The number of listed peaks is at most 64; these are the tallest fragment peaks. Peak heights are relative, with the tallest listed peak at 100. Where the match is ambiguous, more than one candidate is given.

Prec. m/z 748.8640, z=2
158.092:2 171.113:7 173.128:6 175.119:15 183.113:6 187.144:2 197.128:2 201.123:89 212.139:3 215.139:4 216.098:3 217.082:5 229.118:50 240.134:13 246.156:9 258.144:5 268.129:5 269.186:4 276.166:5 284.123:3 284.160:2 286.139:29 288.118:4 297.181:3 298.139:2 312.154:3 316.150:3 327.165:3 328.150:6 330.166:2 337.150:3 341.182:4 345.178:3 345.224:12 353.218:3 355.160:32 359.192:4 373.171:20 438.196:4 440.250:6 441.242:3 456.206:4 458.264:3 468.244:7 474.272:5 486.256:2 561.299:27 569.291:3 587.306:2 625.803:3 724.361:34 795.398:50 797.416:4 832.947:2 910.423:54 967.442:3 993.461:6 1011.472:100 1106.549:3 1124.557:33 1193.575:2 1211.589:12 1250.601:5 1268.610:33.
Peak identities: 158.092: y(1)-NH3, 171.113: int LG, 175.119: y(1), 187.144: int LT-CO, 197.128: int LT-H2O, 201.123: a(2), 215.139: int LT, 217.082: int TD, 229.118: b(2), 246.156: y(2), 258.144: a(3), 268.129: b(3)-H2O, 286.139: b(3), 288.118: int TDA, 298.139: int SEV-H2O, 312.154: int LTD-H2O, 316.150: int SEV, 330.166: int LTD, 345.178: a(4), 345.224: y(3), 355.160: b(4)-H2O, 359.192: int GSLT, 373.171: b(4), 468.244: b(5)-H2O, 486.256: b(5), 561.299: y(5), 569.291: b(6)-H2O, 587.306: b(6), 625.803: y(12)-H2O²⁺, 724.361: y(6), 795.398: y(7), 910.423: y(8), 993.461: y(9)-H2O, 1011.472: y(9), 1106.549: y(10)-H2O, 1124.557: y(10), 1193.575: y(11)-H2O, 1211.589: y(11), 1250.601: y(12)-H2O, 1268.610: y(12)
Top candidate: DLGSLTDAYSEVAR
Certainty: 99%
Calculated mass: 1495.7155 Da
Mass error: -1.3 ppm
Cleavages seen: 11 of 13
Source protein: Phosphoribosylaminoimidazole-succinocarboxamide synthase (purC, Q5LS81)
Location: 221-234
Neutral mass: 1495.713 Da
Order taken from the database: D1-L2, S10-E11

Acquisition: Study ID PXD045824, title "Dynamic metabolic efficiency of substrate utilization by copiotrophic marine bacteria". Species listed for the study: Alteromonas macleodii and Ruegeria pomeroyi DSS-3. Sample details: strain: DSS-3; material: cells; medium: acetate. The protein sample was treated with trypsin for digestion. Acquisition was done on Orbitrap Fusion.